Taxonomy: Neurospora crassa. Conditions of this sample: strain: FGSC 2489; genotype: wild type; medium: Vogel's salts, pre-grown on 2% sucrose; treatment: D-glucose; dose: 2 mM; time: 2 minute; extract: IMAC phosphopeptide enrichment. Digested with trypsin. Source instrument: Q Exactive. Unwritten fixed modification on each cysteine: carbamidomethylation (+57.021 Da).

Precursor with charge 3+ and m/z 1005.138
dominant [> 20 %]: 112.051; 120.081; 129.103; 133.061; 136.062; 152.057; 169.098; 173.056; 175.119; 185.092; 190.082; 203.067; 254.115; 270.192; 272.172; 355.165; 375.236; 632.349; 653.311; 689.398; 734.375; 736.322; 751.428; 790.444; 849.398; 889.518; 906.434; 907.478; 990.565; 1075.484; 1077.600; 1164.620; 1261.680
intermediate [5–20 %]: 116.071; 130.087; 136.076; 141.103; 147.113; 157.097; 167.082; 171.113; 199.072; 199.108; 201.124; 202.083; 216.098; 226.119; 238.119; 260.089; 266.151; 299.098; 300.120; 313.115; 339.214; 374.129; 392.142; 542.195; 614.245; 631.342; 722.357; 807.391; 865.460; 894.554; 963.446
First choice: RLS[Phospho]ANNINNSSNGGSDAPSSTVTSNITVR
Conf.: 0.99
Molecular formula: C116H198N41O51P | Theoretical neutral mass: 3012.3898 Da | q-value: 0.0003 | Source protein: G2-specific protein kinase nim-1 (nim-1, P48479) | Location: 634-662 | Species: Neurospora crassa | Observed mass: 3012.392 Da | Residues whose order the peaks leave open: R1-L2, S3-N6, N9-A17, S24-I26, T27-V28
Fragment assignments: y12 1261.680; y7 790.444; y1 175.119; y3 375.236; y8 889.518; y6 689.398; b7 849.398; b2 270.192; b6 736.322; y10 1077.600; b7-H3PO4 751.428; y9 990.565; y11 1164.620; internal GGS 202.083; b8 963.446; b8-H3PO4 865.460; b3-H3PO4 339.214; y12(2+) 631.342; internal GSD 260.089